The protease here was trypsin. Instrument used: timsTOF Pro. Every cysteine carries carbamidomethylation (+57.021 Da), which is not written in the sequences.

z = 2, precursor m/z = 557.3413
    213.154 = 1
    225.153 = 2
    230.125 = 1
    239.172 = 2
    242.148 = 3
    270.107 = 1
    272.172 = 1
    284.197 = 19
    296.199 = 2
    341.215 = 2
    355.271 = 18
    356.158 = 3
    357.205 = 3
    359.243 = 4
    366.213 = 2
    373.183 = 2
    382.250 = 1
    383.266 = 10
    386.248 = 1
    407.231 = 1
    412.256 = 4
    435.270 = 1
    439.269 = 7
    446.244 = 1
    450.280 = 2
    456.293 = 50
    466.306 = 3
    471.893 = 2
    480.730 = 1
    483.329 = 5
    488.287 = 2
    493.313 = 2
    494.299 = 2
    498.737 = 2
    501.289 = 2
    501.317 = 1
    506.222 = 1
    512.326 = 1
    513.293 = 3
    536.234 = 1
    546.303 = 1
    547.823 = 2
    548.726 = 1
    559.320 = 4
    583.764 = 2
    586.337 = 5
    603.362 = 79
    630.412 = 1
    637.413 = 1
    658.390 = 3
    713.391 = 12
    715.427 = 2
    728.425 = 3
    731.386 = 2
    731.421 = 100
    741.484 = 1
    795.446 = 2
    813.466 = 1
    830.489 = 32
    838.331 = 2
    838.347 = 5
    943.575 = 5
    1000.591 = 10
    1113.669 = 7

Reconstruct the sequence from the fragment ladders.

The precursor's neutral mass is 1112.668 Da, given m/z 557.3413 and charge 2+.

In the y series, reading runs from the C-terminus and begins at water plus a proton (19.018):
y ion 359.243: +340.225 = an unread stretch
y ion 456.293: +97.050 = P
y ion 603.362: +147.069 = F
y ion 731.421: +128.059 = Q
y ion 830.489: +99.068 = V
y ion 943.575: +113.086 = L/I
y ion 1000.591: +57.016 = G
The whole peptide (MH+) lies 113.08 above the last y ion, matching L/I

Reading the b ions from the N-terminus, with a proton (1.007) as the start:
b ion 284.197: +283.190 = an unread stretch
b ion 383.266: +99.069 = V
b ion 658.390: +275.124 = a mass that would fit F + Q, or K + M(+15.99)

That gives LGLVQFP{340.225}; these steps do not settle the rest. L is written for L/I.

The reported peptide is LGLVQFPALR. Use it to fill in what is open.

The gap of 340.225 is ALR, calculated 340.222.
Whole peptide: calculated 1112.671 Da, measured 1112.668.

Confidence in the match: 99%
Peak assignments:
- 284.20: b3
- 355.27: a4
- 359.24: y3
- 366.21: y6^2
- 383.27: b4
- 407.23: y7-NH3^2
- 439.27: y4-NH3
- 456.29: y4
- 488.29: internal LVQF
- 493.31: b5-H2O
- 494.30: b5-NH3
- 586.34: y5-NH3
- 603.36: y5
- 658.39: b6
- 731.42: y6
- 813.47: y7-NH3
- 830.49: y7
- 943.58: y8
- 1000.59: y9